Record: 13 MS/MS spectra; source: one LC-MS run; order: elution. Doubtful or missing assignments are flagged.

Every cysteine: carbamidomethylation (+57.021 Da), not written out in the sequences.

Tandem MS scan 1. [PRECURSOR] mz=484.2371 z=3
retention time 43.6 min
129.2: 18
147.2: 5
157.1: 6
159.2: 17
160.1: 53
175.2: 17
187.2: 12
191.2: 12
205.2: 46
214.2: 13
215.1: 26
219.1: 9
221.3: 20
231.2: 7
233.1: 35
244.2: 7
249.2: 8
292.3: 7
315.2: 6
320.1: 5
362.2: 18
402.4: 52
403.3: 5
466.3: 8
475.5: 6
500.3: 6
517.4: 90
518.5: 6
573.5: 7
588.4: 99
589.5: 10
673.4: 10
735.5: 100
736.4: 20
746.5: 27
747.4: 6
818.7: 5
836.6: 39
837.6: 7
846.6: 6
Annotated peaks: 129.2 (b_2); 157.1 (y_1-H2O); 159.2 (immonium W); 175.2 (y_1); 315.2 (b_3); 746.5 (y_6); 747.4 (y_6 iso1)
ID: AGWVYKPTDEER 90%

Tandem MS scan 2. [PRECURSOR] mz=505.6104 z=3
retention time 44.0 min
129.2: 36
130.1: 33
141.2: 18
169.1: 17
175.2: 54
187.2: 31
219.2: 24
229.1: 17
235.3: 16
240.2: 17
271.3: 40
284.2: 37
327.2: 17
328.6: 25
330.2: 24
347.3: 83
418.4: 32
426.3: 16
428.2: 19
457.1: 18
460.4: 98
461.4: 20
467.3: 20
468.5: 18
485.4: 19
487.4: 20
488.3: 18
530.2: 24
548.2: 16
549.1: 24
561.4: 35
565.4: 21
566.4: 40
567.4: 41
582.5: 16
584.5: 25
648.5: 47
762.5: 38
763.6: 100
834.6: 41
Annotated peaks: 129.2 (b_2 2+); 175.2 (y_1); 240.2 (b_2-NH3); 330.2 (y_3-NH3); 347.3 (y_3); 460.4 (y_4); 461.4 (y_4 iso1); 485.4 (b_4); 561.4 (y_5); 566.4 (b_5-H2O); 567.4 (b_5-NH3); 584.5 (b_5); 648.5 (y_6); 763.6 (y_7); 834.6 (y_8)
ID: QKIDVPADSTITAR 99%

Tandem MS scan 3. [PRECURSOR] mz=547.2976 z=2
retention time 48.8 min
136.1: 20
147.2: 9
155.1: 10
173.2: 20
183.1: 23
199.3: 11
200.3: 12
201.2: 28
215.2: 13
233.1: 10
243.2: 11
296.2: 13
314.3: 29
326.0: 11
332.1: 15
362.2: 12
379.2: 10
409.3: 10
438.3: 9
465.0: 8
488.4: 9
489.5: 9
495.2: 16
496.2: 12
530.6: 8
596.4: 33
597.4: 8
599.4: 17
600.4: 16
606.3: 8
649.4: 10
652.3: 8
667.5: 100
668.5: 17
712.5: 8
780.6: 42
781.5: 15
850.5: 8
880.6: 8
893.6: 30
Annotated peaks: 136.1 (immonium Y); 147.2 (y_1); 173.2 (a_2); 183.1 (b_2-H2O); 201.2 (b_2 or y_2-NH3); 296.2 (b_3-H2O); 314.3 (b_3); 332.1 (y_3); 409.3 (b_4-H2O); 495.2 (y_4); 596.4 (y_5); 597.4 (y_5 iso1); 599.4 (b_6); 649.4 (y_6-H2O); 667.5 (y_6); 668.5 (y_6 iso1); 780.6 (y_7); 781.5 (y_7 iso1); 893.6 (y_8)
ID: EALLATYNAK 99%

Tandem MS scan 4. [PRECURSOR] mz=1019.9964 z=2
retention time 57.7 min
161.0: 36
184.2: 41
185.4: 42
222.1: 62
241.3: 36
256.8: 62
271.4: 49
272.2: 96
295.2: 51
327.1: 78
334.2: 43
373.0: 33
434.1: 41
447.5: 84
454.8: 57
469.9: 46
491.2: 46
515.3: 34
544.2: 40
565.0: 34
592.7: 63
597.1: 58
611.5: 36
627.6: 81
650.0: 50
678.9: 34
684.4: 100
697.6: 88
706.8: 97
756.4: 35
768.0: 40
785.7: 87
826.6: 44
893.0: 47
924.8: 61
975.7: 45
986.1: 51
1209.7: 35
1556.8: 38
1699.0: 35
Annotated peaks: 185.4 (a_2); 272.2 (y_2); 684.4 (y_6); 1699.0 (y_15)
ID: LVQNMQVQEGEVPAEDPR 60%

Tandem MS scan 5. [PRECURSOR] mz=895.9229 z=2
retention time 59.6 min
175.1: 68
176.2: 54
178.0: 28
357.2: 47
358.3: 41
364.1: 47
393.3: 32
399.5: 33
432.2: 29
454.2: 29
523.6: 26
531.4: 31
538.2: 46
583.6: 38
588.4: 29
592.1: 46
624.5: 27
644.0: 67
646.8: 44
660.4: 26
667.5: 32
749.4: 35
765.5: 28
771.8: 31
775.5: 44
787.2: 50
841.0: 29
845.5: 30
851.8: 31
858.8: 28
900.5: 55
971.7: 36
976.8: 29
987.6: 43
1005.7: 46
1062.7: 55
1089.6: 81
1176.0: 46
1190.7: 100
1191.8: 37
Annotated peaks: 175.1 (y_1); 432.2 (y_4); 660.4 (y_6); 775.5 (y_7); 858.8 (y_17-H2O 2+); 1089.6 (y_11); 1190.7 (y_12); 1191.8 (y_12 iso1)
ID: GETVTITGDAADVEGAER 90%

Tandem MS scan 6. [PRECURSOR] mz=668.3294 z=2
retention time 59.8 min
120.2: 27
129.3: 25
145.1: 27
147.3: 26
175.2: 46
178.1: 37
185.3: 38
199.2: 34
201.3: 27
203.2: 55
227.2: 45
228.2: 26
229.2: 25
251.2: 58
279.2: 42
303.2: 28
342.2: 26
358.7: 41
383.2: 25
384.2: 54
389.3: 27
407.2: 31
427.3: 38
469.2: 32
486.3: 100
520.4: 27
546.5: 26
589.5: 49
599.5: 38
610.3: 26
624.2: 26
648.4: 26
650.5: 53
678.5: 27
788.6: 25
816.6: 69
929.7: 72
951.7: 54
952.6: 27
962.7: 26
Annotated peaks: 175.2 (y_1); 251.2 (a_2); 279.2 (b_2); 389.3 (y_3 or b_3-H2O); 407.2 (b_3); 486.3 (y_4); 520.4 (b_4); 816.6 (y_7); 929.7 (y_8)
ID: DYQLNTDPTLR 99%

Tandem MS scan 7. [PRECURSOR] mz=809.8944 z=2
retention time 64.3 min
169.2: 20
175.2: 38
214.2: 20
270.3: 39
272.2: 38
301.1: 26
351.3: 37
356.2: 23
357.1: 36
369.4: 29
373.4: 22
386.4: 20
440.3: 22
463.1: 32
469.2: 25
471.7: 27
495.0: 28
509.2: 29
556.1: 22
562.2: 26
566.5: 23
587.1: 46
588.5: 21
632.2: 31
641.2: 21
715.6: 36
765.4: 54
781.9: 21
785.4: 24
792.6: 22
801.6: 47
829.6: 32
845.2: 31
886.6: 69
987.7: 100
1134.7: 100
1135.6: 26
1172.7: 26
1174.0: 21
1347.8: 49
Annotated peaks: 175.2 (y_1); 272.2 (b_3); 369.4 (b_4-NH3); 386.4 (b_4); 632.2 (b_6); 715.6 (y_6); 781.9 (y_14 2+); 829.6 (y_7); 886.6 (y_8); 987.7 (y_9); 1134.7 (y_10); 1135.6 (y_10 iso1); 1347.8 (y_12)
ID: GDVNVFTGNPSLQDR 99%

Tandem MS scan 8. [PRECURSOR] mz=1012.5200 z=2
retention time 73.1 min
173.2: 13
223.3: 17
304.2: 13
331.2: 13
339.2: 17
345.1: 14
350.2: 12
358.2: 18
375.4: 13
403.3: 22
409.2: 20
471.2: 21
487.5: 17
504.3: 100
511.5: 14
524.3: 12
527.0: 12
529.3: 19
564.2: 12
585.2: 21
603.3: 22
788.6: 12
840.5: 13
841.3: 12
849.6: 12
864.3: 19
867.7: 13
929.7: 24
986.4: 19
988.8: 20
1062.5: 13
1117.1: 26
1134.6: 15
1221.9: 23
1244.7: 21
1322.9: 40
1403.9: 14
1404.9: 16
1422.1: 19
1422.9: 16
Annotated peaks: 223.3 (b_3-NH3); 375.4 (a_4); 403.3 (b_4); 487.5 (y_4-NH3 or b_5-NH3); 504.3 (b_5 or y_4); 603.3 (b_6); 929.7 (y_8-NH3); 1221.9 (y_11); 1322.9 (y_12); 1403.9 (y_13-H2O); 1404.9 (y_13-NH3); 1422.1 (y_13); 1422.9 (y_13 iso1)
ID: [Gln->pyro-Glu]-QAGYTVVTTSSEQGKPLFK 90%

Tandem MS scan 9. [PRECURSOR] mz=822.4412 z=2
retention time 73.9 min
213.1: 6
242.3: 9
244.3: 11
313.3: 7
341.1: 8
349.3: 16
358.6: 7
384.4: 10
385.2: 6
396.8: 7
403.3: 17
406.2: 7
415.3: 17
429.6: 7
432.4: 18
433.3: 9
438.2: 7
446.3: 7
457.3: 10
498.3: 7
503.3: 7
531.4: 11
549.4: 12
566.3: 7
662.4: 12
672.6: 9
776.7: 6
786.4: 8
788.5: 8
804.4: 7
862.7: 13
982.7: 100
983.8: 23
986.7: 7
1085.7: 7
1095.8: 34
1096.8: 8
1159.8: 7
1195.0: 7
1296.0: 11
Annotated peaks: 349.3 (b_3); 432.4 (b_4-H2O); 531.4 (b_5-H2O); 549.4 (b_5); 662.4 (b_6); 672.6 (y_6); 786.4 (y_7); 982.7 (y_9); 983.8 (y_9 iso1); 1095.8 (y_10); 1096.8 (y_10 iso1); 1195.0 (y_11); 1296.0 (y_12)
ID: QGYTVIPVNPSLAER 90%

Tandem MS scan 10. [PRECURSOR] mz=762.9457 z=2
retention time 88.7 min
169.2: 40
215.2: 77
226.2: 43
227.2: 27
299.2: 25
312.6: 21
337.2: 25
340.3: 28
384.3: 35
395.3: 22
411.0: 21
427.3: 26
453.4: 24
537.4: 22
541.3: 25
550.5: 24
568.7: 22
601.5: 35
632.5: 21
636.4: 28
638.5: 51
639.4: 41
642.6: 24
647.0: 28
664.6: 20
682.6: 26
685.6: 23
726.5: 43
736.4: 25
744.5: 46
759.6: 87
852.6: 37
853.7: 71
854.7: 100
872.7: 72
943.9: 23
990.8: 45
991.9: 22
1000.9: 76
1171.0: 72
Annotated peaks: 601.5 (y_6); 642.6 (y_14 2+); 685.6 (y_7-NH3); 759.6 (y_8); 872.7 (y_9); 943.9 (y_10); 1000.9 (y_11); 1171.0 (y_13)
ID: GLALGLGALGTGVAQAR 90%

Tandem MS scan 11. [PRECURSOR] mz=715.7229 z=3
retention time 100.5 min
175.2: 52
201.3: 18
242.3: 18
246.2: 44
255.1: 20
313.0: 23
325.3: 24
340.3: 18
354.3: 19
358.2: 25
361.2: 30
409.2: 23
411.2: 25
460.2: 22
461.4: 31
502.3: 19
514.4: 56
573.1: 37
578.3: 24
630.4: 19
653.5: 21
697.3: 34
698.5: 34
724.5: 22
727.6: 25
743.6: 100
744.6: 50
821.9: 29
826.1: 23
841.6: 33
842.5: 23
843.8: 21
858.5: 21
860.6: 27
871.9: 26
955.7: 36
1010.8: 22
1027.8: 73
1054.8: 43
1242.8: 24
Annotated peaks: 175.2 (y_1); 201.3 (a_2); 246.2 (y_2); 361.2 (y_3); 460.2 (y_4); 514.4 (y_10 2+); 573.1 (y_5); 743.6 (y_7); 744.6 (y_7 iso1); 843.8 (b_16 2+); 858.5 (b_8); 1027.8 (y_10)
ID: DLSKPDTTFIGVQGLLVDAR 90%

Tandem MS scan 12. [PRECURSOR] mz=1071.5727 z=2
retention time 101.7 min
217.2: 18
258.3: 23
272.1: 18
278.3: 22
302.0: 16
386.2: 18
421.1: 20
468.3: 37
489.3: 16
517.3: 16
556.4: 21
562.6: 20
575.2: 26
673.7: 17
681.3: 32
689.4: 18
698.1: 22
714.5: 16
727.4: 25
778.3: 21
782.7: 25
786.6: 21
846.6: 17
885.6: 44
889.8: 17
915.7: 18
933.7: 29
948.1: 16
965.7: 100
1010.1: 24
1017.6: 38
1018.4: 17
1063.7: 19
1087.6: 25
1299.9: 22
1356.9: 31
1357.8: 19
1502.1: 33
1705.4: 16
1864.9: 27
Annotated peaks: 258.3 (y_2-H2O); 517.3 (y_4); 673.7 (y_6); 681.3 (b_7-H2O); 786.6 (b_8); 885.6 (y_8); 965.7 (y_19 2+); 1087.6 (y_10); 1299.9 (y_12); 1356.9 (y_13); 1357.8 (y_13 iso1)
ID: VLPQGFGSGLVAMPDGVLQTR 90%

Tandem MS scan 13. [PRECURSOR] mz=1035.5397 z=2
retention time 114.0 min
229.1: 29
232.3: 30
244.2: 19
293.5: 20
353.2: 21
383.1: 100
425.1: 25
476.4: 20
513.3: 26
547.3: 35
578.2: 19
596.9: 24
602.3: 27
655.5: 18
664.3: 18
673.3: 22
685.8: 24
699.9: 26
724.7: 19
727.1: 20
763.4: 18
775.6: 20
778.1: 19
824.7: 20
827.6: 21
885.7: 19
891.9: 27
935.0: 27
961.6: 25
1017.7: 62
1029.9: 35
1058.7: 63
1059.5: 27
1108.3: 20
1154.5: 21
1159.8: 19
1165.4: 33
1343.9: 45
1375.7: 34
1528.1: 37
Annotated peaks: 232.3 (y_2); 547.3 (y_5); 775.6 (y_7); 961.6 (y_9); 1058.7 (y_10); 1159.8 (y_11); 1343.9 (y_13); 1528.1 (y_15)
ID: VNDTLLAALTPADLDLSDGR 90%

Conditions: The digesting enzyme was trypsin. Fragmentation by HCD. Fragment tolerance: 0.5 m/z.